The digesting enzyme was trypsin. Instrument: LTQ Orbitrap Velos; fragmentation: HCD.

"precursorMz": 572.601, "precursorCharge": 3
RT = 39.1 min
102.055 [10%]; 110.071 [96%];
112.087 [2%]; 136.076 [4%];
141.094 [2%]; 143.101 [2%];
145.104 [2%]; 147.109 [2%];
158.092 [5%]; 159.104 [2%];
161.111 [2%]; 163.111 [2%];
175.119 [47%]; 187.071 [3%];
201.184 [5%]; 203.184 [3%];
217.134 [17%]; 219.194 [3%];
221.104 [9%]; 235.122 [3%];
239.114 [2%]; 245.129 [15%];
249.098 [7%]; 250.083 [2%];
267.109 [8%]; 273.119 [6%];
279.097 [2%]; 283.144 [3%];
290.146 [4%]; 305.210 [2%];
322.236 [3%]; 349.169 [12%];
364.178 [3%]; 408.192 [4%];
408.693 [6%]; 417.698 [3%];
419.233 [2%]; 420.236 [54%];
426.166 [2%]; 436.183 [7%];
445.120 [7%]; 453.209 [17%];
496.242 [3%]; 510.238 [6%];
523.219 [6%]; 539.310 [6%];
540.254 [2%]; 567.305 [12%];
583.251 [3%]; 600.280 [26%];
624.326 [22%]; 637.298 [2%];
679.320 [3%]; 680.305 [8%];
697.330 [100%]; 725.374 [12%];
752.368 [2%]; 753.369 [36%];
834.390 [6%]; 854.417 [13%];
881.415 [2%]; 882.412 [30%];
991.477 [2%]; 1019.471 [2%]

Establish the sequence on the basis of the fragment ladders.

The precursor, m/z 572.601 with charge state 3+, has neutral mass 1714.781 Da.

The y series is read from the C-terminus and starts from water plus a proton (19.018):
y1 175.119: +156.101 = R
y2 290.146: +115.027 = D
y3 453.209: +163.063 = Y
y4 600.280: +147.071 = F
y5 697.330: +97.050 = P
y6 834.390: +137.060 = H
From: last y ion; to: whole peptide (MH+); difference: 881.40 = unidentified residues

Beginning at a proton (1.007), read the b ions from the N-terminus:
b1 420.236: +419.229 = D with the terminal +304.21
b2 567.305: +147.069 = F
b3 624.326: +57.021 = G
b4 753.369: +129.043 = E
b5 882.412: +129.043 = E
b6 1019.471: +137.059 = H

This spectrum was matched to [+304.2054]-DFGEEHPFYDR, which has a computed mass of 1714.789 Da.

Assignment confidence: very strong, 99%
Fragment assignments: 102.055 imm. E | 110.071 imm. H | 112.087 imm. R-NH3 | 136.076 imm. Y | 158.092 y1-NH3 | 175.119 y1 | 187.071 internal-GE | 217.134 internal-PF-CO | 235.122 internal-HP | 239.114 internal-EH-CO | 245.129 internal-PF | 249.098 internal-EH-H2O | 267.109 internal-EH | 273.119 y2-NH3 | 279.097 internal-YD | 290.146 y2 | 305.210 whole tag | 349.169 y5++ | 408.192 internal-PFY | 408.693 y6-H2O++ | 417.698 y6++ | 420.236 b1 | 426.166 internal-FYD | 436.183 y3-NH3 | 453.209 y3 | 510.238 b6++ | 523.219 internal-PFYD | 539.310 a2 | 567.305 b2 | 583.251 y4-NH3 | 600.280 y4 | 624.326 b3 | 679.320 y5-H2O | 680.305 y5-NH3 | 697.330 y5 | 725.374 a4 | 753.369 b4 | 834.390 y6 | 854.417 a5 | 882.412 b5 | 991.477 a6 | 1019.471 b6